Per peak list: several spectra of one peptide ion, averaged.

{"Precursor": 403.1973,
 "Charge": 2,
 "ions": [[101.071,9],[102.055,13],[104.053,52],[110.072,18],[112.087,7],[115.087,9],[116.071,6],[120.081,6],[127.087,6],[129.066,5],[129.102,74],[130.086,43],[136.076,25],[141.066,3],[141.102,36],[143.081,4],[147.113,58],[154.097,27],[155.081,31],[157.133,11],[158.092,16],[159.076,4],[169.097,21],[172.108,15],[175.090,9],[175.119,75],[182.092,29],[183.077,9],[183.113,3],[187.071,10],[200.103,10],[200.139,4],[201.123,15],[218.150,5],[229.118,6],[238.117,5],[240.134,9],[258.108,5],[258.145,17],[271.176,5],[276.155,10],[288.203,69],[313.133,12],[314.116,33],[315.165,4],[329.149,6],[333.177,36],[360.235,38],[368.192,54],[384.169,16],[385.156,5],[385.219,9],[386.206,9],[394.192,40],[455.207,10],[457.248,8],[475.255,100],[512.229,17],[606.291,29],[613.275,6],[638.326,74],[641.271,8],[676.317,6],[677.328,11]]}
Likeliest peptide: QAMAAGEK
Assignment confidence: 0.99
Formula: C32H56N10O12S; Calculated mass: 804.3800 Da; Share of listed intensity explained: 54%; Protein match: 2-oxoglutarate dehydrogenase E1 component (sucA, P0AFG3); Residues: 582-589
Fragment ions:
a1 101.07
imm. E 102.06
imm. M 104.05
int. AA-CO 115.09
int. AG 129.07
y1-H2O 129.10
y1-NH3 130.09
int. AA 143.08
y1 147.11
int. GE-CO 159.08
a2 172.11
b2-H2O 182.09
b2-NH3 183.08
int. GE 187.07
b2 200.10
int. AGE 258.11
y2-H2O 258.15
y2 276.16
b3-H2O 313.13
b3-NH3 314.12
y3-H2O 315.17
int. AAGE 329.15
y3 333.18
b4-H2O 384.17
b4-NH3 385.16
y4-H2O 386.21
parent-H2O 2+ 394.19
b5-H2O 455.21
y5 475.26
b6-H2O 512.23
y6 606.29
b7-H2O 641.27
y7 677.33

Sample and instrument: Organism(s): Escherichia coli. The technique used to fragment the peptides was HCD.